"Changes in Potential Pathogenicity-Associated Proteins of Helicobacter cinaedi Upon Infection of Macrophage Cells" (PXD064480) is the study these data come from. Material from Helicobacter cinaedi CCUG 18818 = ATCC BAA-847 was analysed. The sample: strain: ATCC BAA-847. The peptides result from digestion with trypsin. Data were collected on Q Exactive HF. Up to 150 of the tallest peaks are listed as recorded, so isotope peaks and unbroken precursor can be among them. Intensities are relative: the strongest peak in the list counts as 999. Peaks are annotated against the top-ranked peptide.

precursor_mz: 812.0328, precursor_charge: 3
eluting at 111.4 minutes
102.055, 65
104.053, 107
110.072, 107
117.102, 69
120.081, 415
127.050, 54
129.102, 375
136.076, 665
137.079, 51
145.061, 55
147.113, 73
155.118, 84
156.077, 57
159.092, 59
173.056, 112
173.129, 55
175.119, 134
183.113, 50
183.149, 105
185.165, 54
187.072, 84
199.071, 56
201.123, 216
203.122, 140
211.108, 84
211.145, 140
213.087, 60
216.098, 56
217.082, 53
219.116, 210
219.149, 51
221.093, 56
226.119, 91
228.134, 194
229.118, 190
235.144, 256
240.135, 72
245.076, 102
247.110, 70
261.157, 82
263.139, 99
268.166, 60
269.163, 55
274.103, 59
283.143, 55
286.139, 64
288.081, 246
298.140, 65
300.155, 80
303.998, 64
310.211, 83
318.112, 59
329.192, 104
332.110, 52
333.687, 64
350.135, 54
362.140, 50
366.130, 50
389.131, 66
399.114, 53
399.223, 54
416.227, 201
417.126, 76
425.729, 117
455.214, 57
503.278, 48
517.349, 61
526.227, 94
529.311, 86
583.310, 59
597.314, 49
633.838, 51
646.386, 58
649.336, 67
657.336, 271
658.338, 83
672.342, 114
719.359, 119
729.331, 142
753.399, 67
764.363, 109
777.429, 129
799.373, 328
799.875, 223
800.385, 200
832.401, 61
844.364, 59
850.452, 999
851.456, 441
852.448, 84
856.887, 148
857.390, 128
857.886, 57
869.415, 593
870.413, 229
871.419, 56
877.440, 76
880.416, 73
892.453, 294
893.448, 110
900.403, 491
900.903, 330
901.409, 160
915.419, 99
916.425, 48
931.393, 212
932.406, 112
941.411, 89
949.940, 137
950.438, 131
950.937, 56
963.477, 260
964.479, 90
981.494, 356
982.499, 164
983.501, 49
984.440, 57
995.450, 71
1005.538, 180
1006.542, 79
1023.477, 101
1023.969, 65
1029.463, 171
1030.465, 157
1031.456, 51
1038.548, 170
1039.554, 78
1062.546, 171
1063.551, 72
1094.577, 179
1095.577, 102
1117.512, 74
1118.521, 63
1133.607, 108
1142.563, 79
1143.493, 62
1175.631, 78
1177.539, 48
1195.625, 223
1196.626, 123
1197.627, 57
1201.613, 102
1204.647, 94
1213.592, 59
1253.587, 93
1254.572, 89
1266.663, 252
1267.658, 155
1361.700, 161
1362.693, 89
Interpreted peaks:
175.12 y1+
329.19 y3+
416.23 y4+
529.31 y5+
333.69 y6++
753.40 y7+
850.45 y8+
425.73 y8++
981.49 y9+
1094.58 y10+
1195.63 y11+
1266.66 y12+
633.84 y12++
173.06 b2+
288.08 b3+
417.13 b4+
649.34 y6-NH3+
963.48 y9-H2O+
399.11 b4-H2O+
145.06 a2+
389.13 a4+
274.10 ESG internal
332.11 DES internal
350.14 GEY internal
366.13 YDS internal
102.06 immonium E
104.05 immonium M
110.07 immonium H
136.08 immonium Y
137.08 immonium Y isotope
851.46 y8+ isotope
964.48 y9-H2O+ isotope
982.50 y9+ isotope
983.50 y9+ 2nd isotope
1095.58 y10+ isotope
1196.63 y11+ isotope
1197.63 y11+ 2nd isotope
1267.66 y12+ isotope
Proposed peptides:
1) N(+0.98)GDESGEYDSIATLMPSHISPGR (95%)
Modified residues: deamidation on N1 | Chemical formula: C101H156N28O40S | Intensity explained: 32% | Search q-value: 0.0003 | Precursor neutral mass: 2433.077 Da | Stretches of unproven order: N1-G2, S5-I11, P21-G22